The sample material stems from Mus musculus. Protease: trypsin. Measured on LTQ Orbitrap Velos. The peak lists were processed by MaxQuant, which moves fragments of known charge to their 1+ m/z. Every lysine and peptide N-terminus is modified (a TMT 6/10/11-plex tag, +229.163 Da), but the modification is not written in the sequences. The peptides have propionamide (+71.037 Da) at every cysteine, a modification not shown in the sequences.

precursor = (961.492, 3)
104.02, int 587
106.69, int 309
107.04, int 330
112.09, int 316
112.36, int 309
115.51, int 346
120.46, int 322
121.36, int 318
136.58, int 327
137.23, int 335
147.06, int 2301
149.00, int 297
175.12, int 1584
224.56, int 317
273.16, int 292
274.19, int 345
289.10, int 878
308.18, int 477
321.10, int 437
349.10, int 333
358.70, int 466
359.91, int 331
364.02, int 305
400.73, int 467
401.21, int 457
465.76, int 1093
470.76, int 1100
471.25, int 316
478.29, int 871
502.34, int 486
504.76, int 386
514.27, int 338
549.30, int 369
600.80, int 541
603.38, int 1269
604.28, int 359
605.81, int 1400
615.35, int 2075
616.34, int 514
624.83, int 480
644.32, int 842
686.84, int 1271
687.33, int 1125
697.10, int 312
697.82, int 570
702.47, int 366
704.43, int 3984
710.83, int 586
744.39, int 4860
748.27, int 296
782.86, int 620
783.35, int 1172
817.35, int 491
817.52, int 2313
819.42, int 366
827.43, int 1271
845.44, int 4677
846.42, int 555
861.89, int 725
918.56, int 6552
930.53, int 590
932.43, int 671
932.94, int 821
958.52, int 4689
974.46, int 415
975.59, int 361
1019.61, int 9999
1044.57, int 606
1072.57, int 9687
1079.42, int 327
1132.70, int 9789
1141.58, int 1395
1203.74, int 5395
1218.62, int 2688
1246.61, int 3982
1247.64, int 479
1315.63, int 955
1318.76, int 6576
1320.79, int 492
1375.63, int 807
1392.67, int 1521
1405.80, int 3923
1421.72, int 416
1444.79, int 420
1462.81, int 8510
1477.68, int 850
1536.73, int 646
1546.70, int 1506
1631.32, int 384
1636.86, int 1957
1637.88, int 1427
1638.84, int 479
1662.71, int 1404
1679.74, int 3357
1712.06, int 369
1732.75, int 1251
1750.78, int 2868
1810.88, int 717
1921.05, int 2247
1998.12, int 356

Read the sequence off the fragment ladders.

The 3+ precursor at m/z 961.492 corresponds to a neutral mass of 2881.454 Da.

y ions, from the C-terminus, starting at water plus a proton (19.018):
y1 175.12: +156.10 = R
y 502.34: +327.22 = a stretch of undetermined residues
y 603.38: +101.04 = T
y 704.43: +101.05 = T
y 817.52: +113.09 = L/I
y 918.56: +101.04 = T
y 1019.61: +101.05 = T
y 1132.70: +113.09 = L/I
y 1203.74: +71.04 = A
y 1318.76: +115.02 = a gap consistent with D
y 1405.80: +87.04 = S
y 1462.81: +57.01 = G
y 1636.86: +174.05 = C(+71.04)
The gap from the last y ion to the whole peptide (MH+) is 1245.60, which corresponds to a stretch of undetermined residues

b-ion ladder, read starting at the N-terminus, from a single proton (1.007):
b2 478.29: +477.28 = a gap that may be F + T, after taking off the terminal +229.16 (this step gives no order)
b3 615.35: +137.06 = H
b4 744.39: +129.04 = E
b5 845.44: +101.05 = T
b6 958.52: +113.08 = L/I
b7 1072.57: +114.05 = N
b8 1246.61: +174.04 = C(+71.04)
b10 1477.68: +231.07 = a gap that may be C(+71.04) + G (this step gives no order)
b12 1679.74: +202.06 = a gap that may be A + M, or D + S (this step gives no order)
b13 1750.78: +71.04 = A

Partial sequence: {477.28}HETLNCCGS{115.02}ALTTLTT{327.22}R. Read L as L or I.

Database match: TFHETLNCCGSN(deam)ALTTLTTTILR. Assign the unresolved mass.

(tmt)-TF accounts for the 477.28 gap (calc. 477.279).
N(deam) accounts for the 115.02 gap (calc. 115.027).
TIL accounts for the 327.22 gap (calc. 327.216).
Its calculated mass is 2881.452 Da, and the precursor gives 2881.454.

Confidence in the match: very high
Fragment ions:
112.09: imm. R-NH3
175.12: y1
289.10: internal NC
308.18: b3^2
349.10: internal CC
470.76: b6-H2O^2
478.29: b2
502.34: y4
603.38: y5
615.35: b3
704.43: y6
710.83: b9^2
744.39: b4
782.86: b11^2
817.52: y7
827.43: b5-H2O
845.44: b5
918.56: y8
930.53: a6
932.43: b14^2
958.52: b6
1019.61: y9
1044.57: a7
1072.57: b7
1132.70: y10
1203.74: y11
1218.62: a8
1246.61: b8
1318.76: y12
1405.80: y13
1444.79: y14-H2O
1462.81: y14
1477.68: b10
1546.70: b11-H2O
1636.86: y15
1662.71: b12-NH3
1679.74: b12
1732.75: b13-H2O
1750.78: b13
1810.88: y16